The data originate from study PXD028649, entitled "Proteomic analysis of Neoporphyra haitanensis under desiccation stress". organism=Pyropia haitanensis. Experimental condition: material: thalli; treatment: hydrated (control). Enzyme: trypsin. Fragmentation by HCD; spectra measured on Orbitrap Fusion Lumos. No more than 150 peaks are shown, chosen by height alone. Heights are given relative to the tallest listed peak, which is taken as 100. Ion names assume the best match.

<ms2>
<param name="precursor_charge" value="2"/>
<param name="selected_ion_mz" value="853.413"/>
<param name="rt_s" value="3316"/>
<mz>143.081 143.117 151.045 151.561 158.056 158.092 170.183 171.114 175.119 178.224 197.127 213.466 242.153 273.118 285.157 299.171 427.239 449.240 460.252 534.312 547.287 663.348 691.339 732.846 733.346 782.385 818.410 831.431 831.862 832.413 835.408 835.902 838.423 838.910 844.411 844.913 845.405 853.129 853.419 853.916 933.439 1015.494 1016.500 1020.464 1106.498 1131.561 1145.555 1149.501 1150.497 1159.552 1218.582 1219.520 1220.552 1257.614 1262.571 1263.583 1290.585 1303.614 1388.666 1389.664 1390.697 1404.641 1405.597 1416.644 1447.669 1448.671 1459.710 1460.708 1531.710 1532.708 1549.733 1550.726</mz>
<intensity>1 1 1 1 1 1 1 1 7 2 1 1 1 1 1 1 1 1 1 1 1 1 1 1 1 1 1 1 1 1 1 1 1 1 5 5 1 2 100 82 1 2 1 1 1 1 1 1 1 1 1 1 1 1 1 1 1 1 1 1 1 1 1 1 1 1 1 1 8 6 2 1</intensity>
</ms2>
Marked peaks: [(175.119, "y1+"), (460.252, "y4+"), (547.287, "y5+"), (1015.494, "y9+"), (732.846, "y13++"), (782.385, "y14++"), (143.081, "b2+"), (242.153, "b3+"), (299.171, "b4+"), (427.239, "b5+"), (691.339, "b7+"), (1159.552, "b11+"), (1303.614, "b13+"), (1531.710, "b15+"), (158.092, "y1-NH3+"), (273.118, "y2-NH3+"), (1149.501, "y10-NH3+"), (1262.571, "y11-NH3+"), (1447.669, "y13-NH3+"), (663.348, "a7+"), (844.411, "parent-H2O++"), (853.419, "parent++"), (143.117, "AV-CO internal"), (171.114, "AV internal"), (285.157, "VGQ internal"), (733.346, "y13++ isotope"), (844.913, "parent-H2O++ isotope"), (853.916, "parent++ isotope"), (1016.500, "y9+ isotope"), (1150.497, "y10-NH3+ isotope"), (1263.583, "y11-NH3+ isotope"), (1448.671, "y13-NH3+ isotope"), (1532.708, "b15+ isotope")]
Candidates, best first:
  AAVGQIESFFSSGLDR + a sodium ion in place of a proton (+21.982 Da) (site open) (90%)
Source protein: Allophycocyanin beta 18 subunit (apcF, M9PQW0)